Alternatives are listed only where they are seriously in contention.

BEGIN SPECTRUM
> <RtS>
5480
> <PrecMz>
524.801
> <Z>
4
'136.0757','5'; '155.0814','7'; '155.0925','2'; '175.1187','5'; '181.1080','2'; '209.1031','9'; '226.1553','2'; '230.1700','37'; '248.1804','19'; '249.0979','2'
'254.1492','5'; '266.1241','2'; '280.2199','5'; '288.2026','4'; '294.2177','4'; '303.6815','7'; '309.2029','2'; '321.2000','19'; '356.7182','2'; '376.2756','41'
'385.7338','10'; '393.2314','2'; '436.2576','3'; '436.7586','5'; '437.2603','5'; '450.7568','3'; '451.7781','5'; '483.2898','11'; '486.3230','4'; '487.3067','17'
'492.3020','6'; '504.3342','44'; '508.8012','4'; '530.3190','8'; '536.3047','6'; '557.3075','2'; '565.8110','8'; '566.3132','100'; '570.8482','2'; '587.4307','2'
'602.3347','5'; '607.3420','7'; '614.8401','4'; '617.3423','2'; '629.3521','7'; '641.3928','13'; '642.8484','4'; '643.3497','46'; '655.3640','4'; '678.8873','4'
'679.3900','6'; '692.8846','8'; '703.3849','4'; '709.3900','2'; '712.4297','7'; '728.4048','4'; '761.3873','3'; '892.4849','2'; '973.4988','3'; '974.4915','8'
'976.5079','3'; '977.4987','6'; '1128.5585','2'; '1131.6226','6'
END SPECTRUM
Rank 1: (tmt)-K(tmt)WEGGDPGVAHQK(tmt) [very high, 99%]
Elemental formula: C86[13C]12H153N22[15N]3O25; Calculated mass: 2095.1783 Da; Cleavages seen: 10 of 12; Protein: Heat shock 70 kDa protein 12B (HSPA12B, Q96MM6); Residues: 90-102; Taxon: Homo sapiens; Residues the ladder does not order: W2-E3
Fragment assignments:
internal-PG	155.08
internal-AH-CO	181.11
internal-AH	209.10
intact tag	230.17
internal-PGV	254.15
internal-HQ	266.12
b1²⁺	294.22
y3²⁺	321.20
y4²⁺	356.72
y1	376.28
b3²⁺	451.78
y7²⁺	483.29
y2-H2O	486.32
y2-NH3	487.31
y2	504.33
b5²⁺	508.80
b6-H2O²⁺	557.31
b6²⁺	566.31
b1	587.43
b7²⁺	614.84
y3	641.39
b8²⁺	643.35
b9²⁺	692.88
y4	712.43
b10²⁺	728.40
b6	1131.62

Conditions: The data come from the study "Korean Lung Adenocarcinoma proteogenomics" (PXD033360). Biological source: Homo sapiens. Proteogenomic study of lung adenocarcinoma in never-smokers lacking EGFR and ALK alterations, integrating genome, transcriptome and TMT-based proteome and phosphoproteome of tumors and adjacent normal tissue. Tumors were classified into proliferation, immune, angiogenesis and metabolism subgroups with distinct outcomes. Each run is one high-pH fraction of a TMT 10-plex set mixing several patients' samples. Protease used: trypsin. The instrument in this experiment was Q Exactive; ions were fragmented by HCD.